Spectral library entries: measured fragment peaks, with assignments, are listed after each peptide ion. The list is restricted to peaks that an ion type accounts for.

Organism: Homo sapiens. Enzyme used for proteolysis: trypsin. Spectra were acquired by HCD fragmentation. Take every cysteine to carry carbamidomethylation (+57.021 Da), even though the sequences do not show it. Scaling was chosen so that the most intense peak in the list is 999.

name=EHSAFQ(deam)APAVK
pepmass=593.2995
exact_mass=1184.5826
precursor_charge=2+
Peak m/z     Intensity    Annotation
120.081      177          imm F
129.102      465          y1-H2O
130.086      310          y1-NH3
147.113      417          y1
169.097      189          int AP
239.114      240          a2
246.181      268          y2
249.098      941          b2-H2O
267.108      999          b2
336.130      403          b3-H2O
354.139      198          b3
407.165      251          b4-H2O
414.271      925          y4
485.308      363          y5
584.291      283          prec-H2O^2+
754.312      223          b7-H2O
761.417      355          y7
772.322      248          b7
832.455      360          y8
919.487      904          y9
Assignment confidence: 0.90